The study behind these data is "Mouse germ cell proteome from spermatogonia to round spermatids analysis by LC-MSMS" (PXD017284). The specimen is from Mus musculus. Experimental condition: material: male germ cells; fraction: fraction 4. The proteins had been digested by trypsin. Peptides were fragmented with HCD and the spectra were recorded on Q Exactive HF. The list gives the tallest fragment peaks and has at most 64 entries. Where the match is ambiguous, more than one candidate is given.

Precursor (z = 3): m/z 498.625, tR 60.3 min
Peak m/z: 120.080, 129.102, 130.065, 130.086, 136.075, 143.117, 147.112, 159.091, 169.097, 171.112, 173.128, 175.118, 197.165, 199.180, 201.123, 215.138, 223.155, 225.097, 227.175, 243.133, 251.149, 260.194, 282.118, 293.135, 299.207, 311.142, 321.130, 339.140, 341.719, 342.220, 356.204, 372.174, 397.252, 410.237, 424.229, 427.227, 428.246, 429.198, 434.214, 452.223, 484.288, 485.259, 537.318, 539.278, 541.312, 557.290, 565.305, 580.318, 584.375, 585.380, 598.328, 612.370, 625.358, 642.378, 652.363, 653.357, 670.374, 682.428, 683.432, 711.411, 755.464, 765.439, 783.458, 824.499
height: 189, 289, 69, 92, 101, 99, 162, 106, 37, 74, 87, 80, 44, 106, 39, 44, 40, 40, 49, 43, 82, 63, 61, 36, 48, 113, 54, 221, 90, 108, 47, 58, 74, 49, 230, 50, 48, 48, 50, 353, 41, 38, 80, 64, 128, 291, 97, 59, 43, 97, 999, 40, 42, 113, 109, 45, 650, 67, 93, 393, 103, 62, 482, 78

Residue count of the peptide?
Residue count: 14.

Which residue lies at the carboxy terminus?
Lysine (K).

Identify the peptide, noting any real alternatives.
1. KGLEELLIGGSHLK, 99%

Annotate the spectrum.
147.112	y1
260.194	y2
397.252	y3
484.288	y4
541.312	y5
598.328	y6
711.411	y7
824.499	y8
299.207	b3
428.246	b4
557.290	b5
670.374	b6
783.458	b7
129.102	y1-H2O
130.086	y1-NH3
580.318	y6-H2O
169.097	b2-NH3
410.237	b4-H2O
539.278	b5-H2O
652.363	b6-H2O
653.357	b6-NH3
765.439	b7-H2O
642.378	a6
755.464	a7
143.117	int. GL-CO
171.112	int. GL
199.180	int. LL-CO
215.138	int. LE-CO
223.155	int. HL-CO
225.097	int. SH
227.175	int. LL
243.133	int. LE
251.149	int. HL
282.118	int. GSH
339.140	int. GGSH
372.174	int. LEE
429.198	int. GLEE
485.259	int. LEEL

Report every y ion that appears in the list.
y1, y2, y3, y4, y5, y6, y7 and y8.